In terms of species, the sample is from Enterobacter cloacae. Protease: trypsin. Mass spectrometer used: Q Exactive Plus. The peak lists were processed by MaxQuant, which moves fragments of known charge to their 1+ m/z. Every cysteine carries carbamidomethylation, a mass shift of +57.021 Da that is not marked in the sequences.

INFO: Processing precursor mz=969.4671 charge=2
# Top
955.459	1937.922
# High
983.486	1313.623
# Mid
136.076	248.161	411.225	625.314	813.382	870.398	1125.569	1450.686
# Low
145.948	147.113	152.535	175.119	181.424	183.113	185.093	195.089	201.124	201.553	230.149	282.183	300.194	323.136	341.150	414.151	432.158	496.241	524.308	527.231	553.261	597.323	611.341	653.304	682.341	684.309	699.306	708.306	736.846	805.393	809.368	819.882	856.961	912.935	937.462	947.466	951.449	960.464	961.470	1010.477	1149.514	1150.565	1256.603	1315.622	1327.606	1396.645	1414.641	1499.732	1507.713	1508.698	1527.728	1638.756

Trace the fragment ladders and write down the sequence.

Converting the precursor at m/z 969.4671 (2+) to neutral mass gives 1936.920 Da.

y series, read from the C-terminus, starting from water plus a proton (19.018):
y1 147.113: +128.095 = K
y2 248.161: +101.048 = T
y3 411.225: +163.064 = Y
y4 524.308: +113.083 = L/I
y5 611.341: +87.033 = S
y ion 955.459: +344.118 = residues left unassigned
y ion 1125.569: +170.110 = perhaps A + V, or G + L/I (order unknown)
y ion 1256.603: +131.034 = M
y ion 1313.623: +57.020 = G
y ion 1450.686: +137.063 = H
y ion 1507.713: +57.027 = G
y ion 1638.756: +131.043 = M
Subtracting the last y ion from MH+: 299.17 = perhaps L/I + W (order unknown)

The b series is read from the N-terminus and starts from a proton (1.007):
b2 201.124: +200.117 = perhaps L/I + S, or T + V (order unknown)
b3 300.194: +99.070 = V
b ion 625.314: +325.120 = residues left unassigned
b ion 682.341: +57.027 = G
b ion 813.382: +131.041 = M
b ion 870.398: +57.016 = G
b ion 983.486: +113.088 = L/I
b ion 1327.606: +344.120 = residues left unassigned
b ion 1414.641: +87.035 = S
b ion 1527.728: +113.087 = L/I
Whole peptide (MH+, less water) minus the last b ion: 392.19 = residues left unassigned

These steps get as far as <200.117>VMGHGMGL<344.120>SLYTK, leaving the gaps open. L is written for L/I.

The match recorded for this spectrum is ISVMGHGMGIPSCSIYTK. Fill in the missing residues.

Gap 200.117 -> IS (200.116)
Gap 344.120 -> PSC[Carbamidomethyl] (344.115)
The peptide's calculated mass is 1936.921 Da.

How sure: 0.99
Assigned peaks:
- y8, 955.459
- b10, 983.486
- y12, 1313.623
- y3, 411.225
- b9, 870.398
- y10, 1125.569
- y13, 1450.686
- y2, 248.161
- b6, 625.314
- b8, 813.382
- imm(Y), 136.076
- y1, 147.113
- y8-H2O, 937.462
- b7, 682.341
- b3-H2O, 282.183
- a6, 597.323
- GH internal, 195.089
- y15 2+, 819.882
- parent-H2O 2+, 960.464
- b2, 201.124
- y14, 1507.713
- y5, 611.341
- y15, 1638.756
- y2-H2O, 230.149
- y4, 524.308
- PSCS internal, 432.158
- b15, 1527.728
- b14, 1414.641
- y17 2+, 912.935
- b14-H2O, 1396.645
- PS internal, 185.093
- y11, 1256.603
- b13, 1327.606
- b3, 300.194
- a15, 1499.732
- PSCSIY internal, 708.306
- b2-H2O, 183.113